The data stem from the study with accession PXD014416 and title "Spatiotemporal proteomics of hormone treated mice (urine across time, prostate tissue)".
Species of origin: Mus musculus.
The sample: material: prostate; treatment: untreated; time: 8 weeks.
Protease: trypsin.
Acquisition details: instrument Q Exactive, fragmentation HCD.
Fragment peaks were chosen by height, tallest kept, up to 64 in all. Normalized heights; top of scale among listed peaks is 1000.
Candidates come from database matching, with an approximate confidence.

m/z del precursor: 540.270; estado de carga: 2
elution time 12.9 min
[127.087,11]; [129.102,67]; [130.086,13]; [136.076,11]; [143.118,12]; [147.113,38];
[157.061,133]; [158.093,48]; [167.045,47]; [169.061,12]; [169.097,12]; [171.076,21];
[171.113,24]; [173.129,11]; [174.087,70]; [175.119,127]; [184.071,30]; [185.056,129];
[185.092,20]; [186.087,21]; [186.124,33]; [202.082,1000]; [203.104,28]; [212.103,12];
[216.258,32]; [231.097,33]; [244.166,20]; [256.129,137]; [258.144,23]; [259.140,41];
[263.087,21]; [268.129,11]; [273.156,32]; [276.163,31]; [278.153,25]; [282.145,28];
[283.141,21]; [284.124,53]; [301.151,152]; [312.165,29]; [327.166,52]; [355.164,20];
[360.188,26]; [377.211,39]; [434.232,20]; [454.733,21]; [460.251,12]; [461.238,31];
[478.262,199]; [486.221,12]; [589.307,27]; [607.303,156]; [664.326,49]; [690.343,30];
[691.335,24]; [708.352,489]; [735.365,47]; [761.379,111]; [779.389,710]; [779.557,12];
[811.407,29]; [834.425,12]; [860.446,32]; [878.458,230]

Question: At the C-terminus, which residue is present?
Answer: Arginine (R).

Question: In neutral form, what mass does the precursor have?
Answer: The neutral mass is 1078.525 Da, from (m/z − 1.00728) × 2.

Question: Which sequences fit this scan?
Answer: SNVATETTTR
Confidence: secure

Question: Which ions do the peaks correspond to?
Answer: 202.082 -> b2 | 779.389 -> y7 | 708.352 -> y6 | 878.458 -> y8 | 478.262 -> y4 | 607.303 -> y5 | 301.151 -> b3 | 185.056 -> b2-NH3 | 175.119 -> y1 | 761.379 -> y7-H2O | 174.087 -> a2 | 284.124 -> b3-NH3 | 158.093 -> y1-NH3 | 259.140 -> y2-NH3 | 377.211 -> y3 | 231.097 -> internal TE | 860.446 -> y8-H2O | 273.156 -> a3 | 276.163 -> y2 | 461.238 -> y4-NH3 | 690.343 -> y6-H2O | 184.071 -> b2-H2O | 203.104 -> internal TT | 360.188 -> y3-NH3 | 171.113 -> internal VA | 283.141 -> b3-H2O | 355.164 -> b4-NH3 | 185.092 -> internal TT-H2O | 143.118 -> internal VA-CO | 460.251 -> y4-H2O

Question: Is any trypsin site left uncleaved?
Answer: None present.

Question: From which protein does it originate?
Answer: Smoothelin (Smtn, Q921U8), residues 641 to 650.